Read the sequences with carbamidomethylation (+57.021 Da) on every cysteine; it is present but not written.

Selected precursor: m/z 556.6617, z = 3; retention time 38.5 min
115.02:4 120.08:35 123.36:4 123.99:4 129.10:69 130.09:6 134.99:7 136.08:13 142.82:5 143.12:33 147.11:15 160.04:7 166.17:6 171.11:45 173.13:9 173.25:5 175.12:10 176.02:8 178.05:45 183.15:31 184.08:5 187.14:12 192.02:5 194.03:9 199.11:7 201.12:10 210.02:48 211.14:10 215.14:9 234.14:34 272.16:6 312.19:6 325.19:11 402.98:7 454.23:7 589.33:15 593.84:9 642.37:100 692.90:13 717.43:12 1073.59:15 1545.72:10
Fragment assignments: y1-H2O (129.10) | y1-NH3 (130.09) | a2 (143.12) | y1 (147.11) | b2 (171.11) | internal LS-CO (173.13) | internal PL-CO (183.15) | internal IT-CO (187.14) | internal TP (199.11) | internal LS (201.12) | internal PL (211.14) | internal IT (215.14) | y2 (234.14) | internal GIT (272.16) | internal ITP (312.19) | internal PLN (325.19) | internal PLNE (454.23) | y5 (589.33) | y11²⁺ (642.37) | y12²⁺ (692.90) | y6 (717.43) | y9 (1073.59)
Likeliest peptide: LGITPLNELKQNLSK
Probability: 50%
Not ruled out: LGITPLNELKQNISK - 50%
Mass alone cannot separate the I and L versions.
Observed mass: 1666.963 Da

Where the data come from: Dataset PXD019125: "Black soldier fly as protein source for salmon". Sample source (organism): Salmo salar. The digestion used trypsin. Mass spectrometer: Q Exactive. Fragmentation method: HCD.